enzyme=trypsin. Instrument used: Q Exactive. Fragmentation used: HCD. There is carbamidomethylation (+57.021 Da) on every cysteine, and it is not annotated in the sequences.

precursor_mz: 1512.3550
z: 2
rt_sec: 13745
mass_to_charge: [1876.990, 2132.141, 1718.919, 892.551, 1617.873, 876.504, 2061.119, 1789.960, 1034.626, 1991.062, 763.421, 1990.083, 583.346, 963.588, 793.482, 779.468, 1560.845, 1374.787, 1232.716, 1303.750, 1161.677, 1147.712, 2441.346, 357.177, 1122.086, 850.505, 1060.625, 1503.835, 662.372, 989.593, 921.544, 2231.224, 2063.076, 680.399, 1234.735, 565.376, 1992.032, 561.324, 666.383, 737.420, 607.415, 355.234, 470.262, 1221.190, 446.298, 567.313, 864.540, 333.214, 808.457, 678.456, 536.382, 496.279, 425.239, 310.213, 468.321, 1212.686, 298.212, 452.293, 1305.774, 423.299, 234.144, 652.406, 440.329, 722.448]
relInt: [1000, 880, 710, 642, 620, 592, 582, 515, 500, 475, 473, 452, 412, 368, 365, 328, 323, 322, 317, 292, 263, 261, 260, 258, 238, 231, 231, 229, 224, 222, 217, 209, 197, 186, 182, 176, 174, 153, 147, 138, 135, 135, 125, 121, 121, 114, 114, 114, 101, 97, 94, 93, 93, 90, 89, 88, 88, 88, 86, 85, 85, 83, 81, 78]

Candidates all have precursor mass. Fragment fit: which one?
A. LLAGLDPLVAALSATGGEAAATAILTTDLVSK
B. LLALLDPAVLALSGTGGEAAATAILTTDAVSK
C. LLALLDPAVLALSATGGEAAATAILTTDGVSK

A fits best. Count of matched b and y ions: 37 for A, 3 for B and 3 for C.

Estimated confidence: 0.99
Ions assigned: 234.144 (y2 +SK) | 333.214 (y3 +V) | 446.298 (y4 +L) | 561.324 (y5 +D) | 662.372 (y6 +T) | 763.421 (y7 +T) | 876.504 (y8 +L) | 989.593 (y9 +I) | 1060.625 (y10 +A) | 1161.677 (y11 +T) | 1232.716 (y12 +A) | 1303.750 (y13 +A) | 1374.787 (y14 +A) | 1503.835 (y15 +E) | 1560.845 (y16 +G) | 1617.873 (y17 +G) | 1718.919 (y18 +T) | 1789.960 (y19 +A) | 1876.990 (y20 +S) | 1990.083 (y21 +L) | 2061.119 (y22 +A) | 2132.141 (y23 +A) | 2231.224 (y24 +V) | 2441.346 (y26 +PL) | 1221.190 (y26(2+)) | 298.212 (b3 +LLA) | 355.234 (b4 +G) | 468.321 (b5 +L) | 583.346 (b6 +D) | 680.399 (b7 +P) | 793.482 (b8 +L) | 892.551 (b9 +V) | 963.588 (b10 +A) | 1034.626 (b11 +A) | 1147.712 (b12 +L) | 1234.735 (b13 +S) | 1305.774 (b14 +A) | 652.406 (a7) | 310.213 (int PLV) | 357.177 (int AGLD) | 425.239 (int DPLV)